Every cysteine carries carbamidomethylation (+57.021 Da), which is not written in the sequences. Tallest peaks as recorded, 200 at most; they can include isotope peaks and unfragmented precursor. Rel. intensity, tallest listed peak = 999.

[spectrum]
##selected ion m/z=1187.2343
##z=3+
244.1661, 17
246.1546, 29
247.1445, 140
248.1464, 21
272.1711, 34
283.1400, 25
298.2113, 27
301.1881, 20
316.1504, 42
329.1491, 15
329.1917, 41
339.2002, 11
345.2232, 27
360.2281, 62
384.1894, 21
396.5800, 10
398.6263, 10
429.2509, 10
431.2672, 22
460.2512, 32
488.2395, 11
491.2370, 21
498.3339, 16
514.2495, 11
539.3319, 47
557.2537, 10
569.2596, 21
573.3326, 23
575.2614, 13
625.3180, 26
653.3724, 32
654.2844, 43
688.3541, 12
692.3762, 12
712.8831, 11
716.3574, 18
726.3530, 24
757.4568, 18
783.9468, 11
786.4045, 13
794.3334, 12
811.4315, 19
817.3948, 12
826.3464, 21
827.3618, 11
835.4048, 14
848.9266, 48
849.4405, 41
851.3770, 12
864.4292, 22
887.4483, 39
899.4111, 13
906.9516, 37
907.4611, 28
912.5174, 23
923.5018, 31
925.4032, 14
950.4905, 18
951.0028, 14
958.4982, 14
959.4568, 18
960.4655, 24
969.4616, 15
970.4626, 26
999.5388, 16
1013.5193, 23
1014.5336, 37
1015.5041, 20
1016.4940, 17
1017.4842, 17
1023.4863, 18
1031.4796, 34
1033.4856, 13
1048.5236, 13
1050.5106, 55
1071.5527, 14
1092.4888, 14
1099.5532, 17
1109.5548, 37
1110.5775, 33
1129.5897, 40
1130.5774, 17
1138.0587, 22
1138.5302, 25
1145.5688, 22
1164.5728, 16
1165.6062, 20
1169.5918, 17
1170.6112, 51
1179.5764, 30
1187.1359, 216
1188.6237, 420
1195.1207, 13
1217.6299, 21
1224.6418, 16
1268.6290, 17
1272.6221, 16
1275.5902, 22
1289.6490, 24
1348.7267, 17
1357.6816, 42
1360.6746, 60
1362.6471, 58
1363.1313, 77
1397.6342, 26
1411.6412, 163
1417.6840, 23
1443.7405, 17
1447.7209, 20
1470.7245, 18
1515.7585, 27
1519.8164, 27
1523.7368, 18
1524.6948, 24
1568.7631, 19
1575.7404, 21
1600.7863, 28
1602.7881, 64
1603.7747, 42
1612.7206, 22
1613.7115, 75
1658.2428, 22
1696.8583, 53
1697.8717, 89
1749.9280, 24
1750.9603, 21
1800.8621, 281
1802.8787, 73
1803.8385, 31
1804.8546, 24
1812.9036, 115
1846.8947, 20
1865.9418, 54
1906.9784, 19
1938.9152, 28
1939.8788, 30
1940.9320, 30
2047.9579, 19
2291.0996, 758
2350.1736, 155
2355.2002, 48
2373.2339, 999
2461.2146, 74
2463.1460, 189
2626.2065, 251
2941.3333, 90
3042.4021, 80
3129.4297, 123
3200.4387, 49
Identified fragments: b(2) at 247.14, b(2) iso1 at 248.15, y(2) at 272.17, internal SEV at 316.15, y(3) at 329.19, b(3) at 360.23, b(4) at 431.27, internal PQQH at 491.24, y(5) at 539.33, y(6) at 653.37, y(9) at 923.50, y(17)-H2O(2+) at 960.47, y(17)(2+) at 969.46, y(18)(2+) at 1033.49, b(20)-NH3(2+) at 1092.49, y(24)(2+) at 1363.13, y(13)-H2O at 1470.72, y(14) at 1575.74, y(16) at 1800.86, y(18)-H2O at 2047.96, y(20) at 2291.10, y(22) at 2463.15, y(23) at 2626.21, y(26) at 2941.33, y(27) at 3042.40, y(28) at 3129.43, y(29) at 3200.44
Sequence: FVLASTSEVYGDPQQHPQSESYWGNVNPIGPR
Reliability: near certain
Modifications: none; Formula: C159H231N43O51; Calculated mass: 3558.6804 Da; Precursor error: +0.2 ppm; Cleavages seen: 18 of 31; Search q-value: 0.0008; Precursor neutral mass: 3558.681 Da

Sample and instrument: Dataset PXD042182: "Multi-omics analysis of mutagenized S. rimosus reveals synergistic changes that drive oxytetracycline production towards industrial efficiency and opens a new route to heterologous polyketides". Source species: Streptomyces rimosus subsp. rimosus. Recorded for this sample: material: cells. Enzyme: trypsin. Source instrument: Q Exactive HF. These are deconvoluted peaks, so an ion of higher charge, the precursor included, can appear at its 1+ m/z.